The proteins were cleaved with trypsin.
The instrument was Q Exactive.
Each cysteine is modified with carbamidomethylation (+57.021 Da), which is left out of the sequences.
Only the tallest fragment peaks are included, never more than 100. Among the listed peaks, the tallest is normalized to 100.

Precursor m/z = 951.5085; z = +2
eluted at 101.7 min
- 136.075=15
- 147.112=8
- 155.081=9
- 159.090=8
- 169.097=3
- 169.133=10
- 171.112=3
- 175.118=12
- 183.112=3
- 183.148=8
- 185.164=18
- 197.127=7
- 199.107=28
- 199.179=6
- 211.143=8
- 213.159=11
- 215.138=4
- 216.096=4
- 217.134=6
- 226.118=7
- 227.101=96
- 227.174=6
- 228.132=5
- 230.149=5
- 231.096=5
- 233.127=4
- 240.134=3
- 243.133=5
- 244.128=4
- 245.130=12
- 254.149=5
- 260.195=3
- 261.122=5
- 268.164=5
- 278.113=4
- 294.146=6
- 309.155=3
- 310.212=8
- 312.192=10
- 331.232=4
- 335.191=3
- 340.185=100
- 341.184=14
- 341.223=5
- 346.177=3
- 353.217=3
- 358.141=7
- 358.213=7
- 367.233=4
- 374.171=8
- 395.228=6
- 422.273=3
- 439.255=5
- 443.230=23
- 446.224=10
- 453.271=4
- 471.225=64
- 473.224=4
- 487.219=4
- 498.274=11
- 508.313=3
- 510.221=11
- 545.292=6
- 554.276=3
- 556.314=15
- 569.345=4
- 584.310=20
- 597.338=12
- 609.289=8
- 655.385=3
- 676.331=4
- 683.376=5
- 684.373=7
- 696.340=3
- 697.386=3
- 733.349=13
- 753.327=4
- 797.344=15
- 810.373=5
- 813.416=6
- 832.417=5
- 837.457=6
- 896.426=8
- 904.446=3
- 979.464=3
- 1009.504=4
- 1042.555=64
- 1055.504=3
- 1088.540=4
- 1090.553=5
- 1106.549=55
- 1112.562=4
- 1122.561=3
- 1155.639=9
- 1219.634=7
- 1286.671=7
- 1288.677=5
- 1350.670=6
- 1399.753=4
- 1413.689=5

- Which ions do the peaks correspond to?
  147.112 (y1) | 185.164 (a2) | 213.159 (b2) | 230.149 (y2-CH4SO) | 294.146 (y2) | 310.212 (b3) | 439.255 (b4) | 446.224 (y4-CH4SO) | 510.221 (y4) | 545.292 (y5-CH4SO) | 609.289 (y5) | 655.385 (a6) | 676.331 (y6-CH4SO) | 683.376 (b6) | 733.349 (y7-CH4SO) | 797.344 (y7) | 832.417 (y8-CH4SO) | 896.426 (y8) | 1009.504 (y9) | 1042.555 (y10-CH4SO) | 1088.540 (y10-H2O) | 1106.549 (y10) | 1155.639 (y11-CH4SO) | 1219.634 (y11) | 1286.671 (y12-CH4SO) | 1350.670 (y12) | 1399.753 (y13-CH4SO)

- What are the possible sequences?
  IVPEIMIPLVGMVSEM(ox)K (near certain)

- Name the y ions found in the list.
  y1, y2, y4, y5, y7, y8, y9, y10, y11 and y12.

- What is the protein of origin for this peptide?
  Pyruvate, phosphate dikinase (ppdK, A0A0K2GF53), residues 724 to 740.